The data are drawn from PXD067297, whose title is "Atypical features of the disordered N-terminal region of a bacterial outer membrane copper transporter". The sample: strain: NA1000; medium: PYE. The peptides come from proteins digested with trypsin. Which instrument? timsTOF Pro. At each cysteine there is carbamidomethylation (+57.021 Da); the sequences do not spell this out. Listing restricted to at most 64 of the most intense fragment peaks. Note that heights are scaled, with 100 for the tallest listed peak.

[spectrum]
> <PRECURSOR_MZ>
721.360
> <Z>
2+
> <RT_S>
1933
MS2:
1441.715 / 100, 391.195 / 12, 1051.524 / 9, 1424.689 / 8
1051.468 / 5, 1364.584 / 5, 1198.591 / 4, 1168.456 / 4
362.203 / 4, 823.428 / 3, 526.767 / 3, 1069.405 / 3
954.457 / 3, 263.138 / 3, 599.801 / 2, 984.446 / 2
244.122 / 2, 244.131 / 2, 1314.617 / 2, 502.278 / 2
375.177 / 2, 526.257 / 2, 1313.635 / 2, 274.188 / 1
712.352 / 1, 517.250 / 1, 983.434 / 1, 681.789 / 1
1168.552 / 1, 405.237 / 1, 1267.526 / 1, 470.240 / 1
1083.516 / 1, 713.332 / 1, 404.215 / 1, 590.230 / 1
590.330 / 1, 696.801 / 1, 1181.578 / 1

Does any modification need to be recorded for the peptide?
None to report.

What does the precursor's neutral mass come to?
1440.705 Da [(m/z − 1.00728) × 2].

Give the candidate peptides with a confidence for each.
KDFPMTGYVEVR - 99%

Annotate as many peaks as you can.
b2	244.131
y2	274.188
b3	391.195
b4-18	470.240
y9-18(2+)	517.250
y9(2+)	526.257
y10(2+)	599.801
p-18(2+)	712.352
y7	823.428
y8	954.457
y9	1051.524
b10	1168.552
y10-17	1181.578
y10	1198.591
y11	1313.635
p	1441.715

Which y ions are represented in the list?
y2, y7, y8, y9, y10 and y11.

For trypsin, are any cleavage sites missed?
1 (after K1).

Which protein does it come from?
NADH-quinone oxidoreductase subunit C (nuoC, Q9A6X2), residues 145 to 156.